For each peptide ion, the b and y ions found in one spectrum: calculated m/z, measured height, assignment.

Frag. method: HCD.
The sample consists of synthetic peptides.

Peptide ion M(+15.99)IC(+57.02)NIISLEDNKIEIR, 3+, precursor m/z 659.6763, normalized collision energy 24
175.119[3] [y1]
261.127[23] [b2]
288.203[11] [y2]
386.737[5] [y6 2+]
417.246[4] [y3]
421.157[9] [b3]
444.251[3] [y7 2+]
508.772[4] [y8 2+]
530.330[5] [y4]
535.200[3] [b4]
565.314[4] [y9 2+]
608.830[25] [y10 2+]
648.284[11] [b5]
658.425[1] [y5]
665.372[48] [y11 2+]
721.914[10] [y12 2+]
761.368[3] [b6]
772.468[2] [y6]
778.936[27] [y13 2+]
845.413[2] [b14 2+]
858.951[100] [y14 2+]
887.495[3] [y7]
915.493[9] [y15 2+]
1016.537[3] [y8]
1129.621[2] [y9]
1216.653[5] [y10]
1329.737[2] [y11]

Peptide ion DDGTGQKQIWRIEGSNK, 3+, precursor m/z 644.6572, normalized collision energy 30
147.113[38] [y1]
231.061[38] [b2]
288.083[23] [b3]
389.130[23] [b4]
405.209[31] [y4]
495.262[15] [y8 2+]
551.804[15] [y9 2+]
615.833[31] [y10 2+]
643.318[15] [b11 2+]
679.881[54] [y11 2+]
699.860[15] [b12 2+]
743.910[23] [y12 2+]
764.381[23] [b13 2+]
772.421[100] [y13 2+]
792.892[23] [b14 2+]
822.944[15] [y14 2+]
836.408[38] [b15 2+]
851.455[54] [y15 2+]
893.429[62] [b16 2+]

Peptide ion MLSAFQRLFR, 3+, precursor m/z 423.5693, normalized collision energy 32
175.119[14] [y1]
218.139[5] [y3 2+]
245.132[7] [b2]
296.190[1] [y4 2+]
322.187[3] [y2]
360.219[1] [y5 2+]
433.753[5] [y6 2+]
435.271[4] [y3]
469.272[8] [y7 2+]
512.788[100] [y8 2+]
569.330[53] [y9 2+]